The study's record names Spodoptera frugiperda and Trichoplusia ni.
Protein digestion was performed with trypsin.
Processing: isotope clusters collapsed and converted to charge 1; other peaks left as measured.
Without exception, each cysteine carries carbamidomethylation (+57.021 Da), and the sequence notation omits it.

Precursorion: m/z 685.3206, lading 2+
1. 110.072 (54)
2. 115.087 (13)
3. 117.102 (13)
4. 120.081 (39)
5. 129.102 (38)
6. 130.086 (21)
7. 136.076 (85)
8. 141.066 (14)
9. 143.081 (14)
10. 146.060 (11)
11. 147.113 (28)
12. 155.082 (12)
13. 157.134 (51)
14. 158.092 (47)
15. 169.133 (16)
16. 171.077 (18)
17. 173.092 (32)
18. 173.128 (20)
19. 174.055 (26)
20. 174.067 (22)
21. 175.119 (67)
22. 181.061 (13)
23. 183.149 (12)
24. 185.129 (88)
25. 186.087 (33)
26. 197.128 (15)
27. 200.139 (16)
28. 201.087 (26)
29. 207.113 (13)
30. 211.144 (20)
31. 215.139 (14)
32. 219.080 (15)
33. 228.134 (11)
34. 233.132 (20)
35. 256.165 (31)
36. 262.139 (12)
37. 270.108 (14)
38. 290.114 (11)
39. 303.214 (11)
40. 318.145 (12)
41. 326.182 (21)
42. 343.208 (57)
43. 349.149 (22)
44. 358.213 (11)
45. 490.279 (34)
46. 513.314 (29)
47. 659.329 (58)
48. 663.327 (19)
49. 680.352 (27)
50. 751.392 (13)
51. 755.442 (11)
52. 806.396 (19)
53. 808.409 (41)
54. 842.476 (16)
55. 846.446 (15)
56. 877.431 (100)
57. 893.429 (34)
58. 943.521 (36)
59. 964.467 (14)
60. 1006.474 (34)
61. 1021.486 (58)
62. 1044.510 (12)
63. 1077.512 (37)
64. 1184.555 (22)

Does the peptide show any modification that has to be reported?
No modification to report.

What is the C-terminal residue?
The residue is arginine (R).

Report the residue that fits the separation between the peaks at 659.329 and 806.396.
Gap: 147.067 | Match: phenylalanine (F) | Residue mass: 147.068

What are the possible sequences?
  NAYGASFPLGGCR (99%)

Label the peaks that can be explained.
[(120.081, "F immonium"), (136.076, "Y immonium"), (158.092, "a2"), (175.119, "y1"), (186.087, "b2"), (228.134, "internal LGG"), (349.149, "b3"), (358.213, "internal FPL"), (659.329, "y6"), (806.396, "y7"), (893.429, "y8"), (964.467, "y9"), (1021.486, "y10"), (1184.555, "y11")]

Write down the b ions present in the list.
b2 and b3.

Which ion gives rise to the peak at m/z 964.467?
The signal at m/z 964.467 corresponds to y9, namely the last 9 residues (ASFPLGGCR), charge 1+.